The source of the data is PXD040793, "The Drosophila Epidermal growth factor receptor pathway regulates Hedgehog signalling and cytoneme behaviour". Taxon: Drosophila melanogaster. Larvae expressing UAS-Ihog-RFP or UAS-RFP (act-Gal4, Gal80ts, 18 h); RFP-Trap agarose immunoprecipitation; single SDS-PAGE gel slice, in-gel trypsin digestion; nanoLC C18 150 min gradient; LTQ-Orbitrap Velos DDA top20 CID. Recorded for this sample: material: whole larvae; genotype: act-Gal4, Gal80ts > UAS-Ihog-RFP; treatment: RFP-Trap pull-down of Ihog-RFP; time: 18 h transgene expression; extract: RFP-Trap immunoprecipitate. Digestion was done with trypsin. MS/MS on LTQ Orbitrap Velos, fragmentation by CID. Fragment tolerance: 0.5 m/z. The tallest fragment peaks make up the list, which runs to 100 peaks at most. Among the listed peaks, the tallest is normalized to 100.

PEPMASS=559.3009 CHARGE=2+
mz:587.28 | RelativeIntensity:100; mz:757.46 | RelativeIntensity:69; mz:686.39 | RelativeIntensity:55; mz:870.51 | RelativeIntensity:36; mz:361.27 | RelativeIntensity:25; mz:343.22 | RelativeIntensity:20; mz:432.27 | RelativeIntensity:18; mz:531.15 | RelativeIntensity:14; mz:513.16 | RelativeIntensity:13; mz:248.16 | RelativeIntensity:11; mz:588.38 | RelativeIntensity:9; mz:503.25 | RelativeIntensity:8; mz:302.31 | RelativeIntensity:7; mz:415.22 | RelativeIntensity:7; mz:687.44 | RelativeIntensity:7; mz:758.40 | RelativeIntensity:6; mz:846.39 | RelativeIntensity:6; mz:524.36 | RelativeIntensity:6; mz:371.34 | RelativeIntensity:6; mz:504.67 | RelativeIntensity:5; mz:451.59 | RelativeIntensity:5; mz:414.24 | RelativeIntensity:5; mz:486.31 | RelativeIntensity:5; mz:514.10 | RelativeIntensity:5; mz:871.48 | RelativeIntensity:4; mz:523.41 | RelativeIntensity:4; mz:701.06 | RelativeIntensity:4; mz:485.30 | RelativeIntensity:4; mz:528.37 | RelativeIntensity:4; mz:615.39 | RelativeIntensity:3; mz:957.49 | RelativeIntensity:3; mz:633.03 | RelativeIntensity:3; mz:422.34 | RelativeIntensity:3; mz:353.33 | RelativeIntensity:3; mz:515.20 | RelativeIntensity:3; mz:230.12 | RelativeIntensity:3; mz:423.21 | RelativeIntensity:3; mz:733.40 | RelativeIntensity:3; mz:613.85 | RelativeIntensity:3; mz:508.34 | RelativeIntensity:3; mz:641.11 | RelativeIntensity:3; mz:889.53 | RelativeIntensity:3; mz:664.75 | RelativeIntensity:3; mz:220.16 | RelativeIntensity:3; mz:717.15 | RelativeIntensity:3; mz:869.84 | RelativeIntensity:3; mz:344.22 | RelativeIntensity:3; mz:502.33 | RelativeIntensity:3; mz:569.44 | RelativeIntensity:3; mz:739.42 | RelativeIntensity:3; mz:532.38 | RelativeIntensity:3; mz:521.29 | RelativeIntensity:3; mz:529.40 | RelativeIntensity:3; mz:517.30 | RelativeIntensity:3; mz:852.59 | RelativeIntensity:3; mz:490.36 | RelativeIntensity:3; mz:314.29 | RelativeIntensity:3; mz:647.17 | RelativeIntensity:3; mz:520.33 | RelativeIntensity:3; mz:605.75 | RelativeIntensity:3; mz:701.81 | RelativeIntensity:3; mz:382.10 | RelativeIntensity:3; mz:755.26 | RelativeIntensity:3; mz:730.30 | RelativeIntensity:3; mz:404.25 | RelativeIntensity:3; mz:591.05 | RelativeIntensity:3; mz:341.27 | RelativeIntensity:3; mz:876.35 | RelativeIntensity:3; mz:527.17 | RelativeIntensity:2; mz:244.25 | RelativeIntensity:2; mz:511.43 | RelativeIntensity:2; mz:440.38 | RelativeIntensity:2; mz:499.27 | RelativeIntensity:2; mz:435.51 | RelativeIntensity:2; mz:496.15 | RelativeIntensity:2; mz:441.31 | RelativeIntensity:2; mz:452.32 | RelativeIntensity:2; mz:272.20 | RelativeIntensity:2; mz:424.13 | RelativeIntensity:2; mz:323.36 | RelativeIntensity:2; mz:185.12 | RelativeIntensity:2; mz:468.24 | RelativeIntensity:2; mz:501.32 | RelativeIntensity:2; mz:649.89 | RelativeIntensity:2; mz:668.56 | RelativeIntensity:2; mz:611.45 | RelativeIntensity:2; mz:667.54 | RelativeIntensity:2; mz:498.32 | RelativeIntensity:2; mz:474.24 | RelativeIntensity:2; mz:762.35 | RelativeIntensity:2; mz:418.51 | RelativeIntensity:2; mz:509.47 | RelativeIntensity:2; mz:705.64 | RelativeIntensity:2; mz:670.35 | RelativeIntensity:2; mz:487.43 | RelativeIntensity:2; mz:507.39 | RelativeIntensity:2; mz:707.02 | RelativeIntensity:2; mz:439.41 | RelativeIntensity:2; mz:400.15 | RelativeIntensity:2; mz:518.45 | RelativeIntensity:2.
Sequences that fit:
- C[Carbamidomethyl]SLAVPEITK (almost certain, 99%)
PTMs: carbamidomethylation on C1 | Chemical formula: C48H84N12O16S | Intensity explained: 63% | Bond coverage: 6 of 9 | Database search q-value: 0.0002 | Protein's organism: Drosophila melanogaster
Labelled peaks: y(5) = 587.28, y(7) = 757.46, y(6) = 686.39, y(8) = 870.51, y(3) or b(3) = 361.27, b(3)-H2O or y(3)-H2O = 343.22, b(4) = 432.27, b(5) = 531.15, b(5)-H2O = 513.16, y(2) or b(2) = 248.16, y(5) 13C = 588.38, y(6) 13C = 687.44, y(7) 13C = 758.40, b(4)-H2O = 414.24, b(5)-H2O 13C = 514.10, y(8) 13C = 871.48, y(9) = 957.49, a(2) = 220.16, y(4) = 490.36, a(4) = 404.25